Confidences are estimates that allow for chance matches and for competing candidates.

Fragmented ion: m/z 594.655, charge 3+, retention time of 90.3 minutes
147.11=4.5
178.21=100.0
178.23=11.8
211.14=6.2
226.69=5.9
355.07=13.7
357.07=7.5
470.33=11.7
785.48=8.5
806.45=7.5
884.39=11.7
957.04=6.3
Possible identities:
1) K[GG]MFESFIESVPLLK 90%
Mods: a diglycine remnant of ubiquitin on K1
Matched intensity: 19%
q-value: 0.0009
Order taken from the database: K1-F6, E8-V10, P11-L13
Identified fragments:
147.11 y1
470.33 y4
785.48 y7
884.39 b6

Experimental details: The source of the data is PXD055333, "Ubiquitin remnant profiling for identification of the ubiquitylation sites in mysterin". The sample was sourced from Homo sapiens. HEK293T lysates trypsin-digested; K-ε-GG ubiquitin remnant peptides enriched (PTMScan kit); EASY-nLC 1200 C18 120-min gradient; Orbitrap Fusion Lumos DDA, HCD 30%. Sample details: strain: HEK293T; material: cells; genotype: mysterin RING finger mutant (H4014N) overexpression; extract: K-ε-GG ubiquitin remnant peptide enrichment. Proteolysis was carried out with trypsin. The instrument was Orbitrap Fusion Lumos, and the fragmentation method was HCD.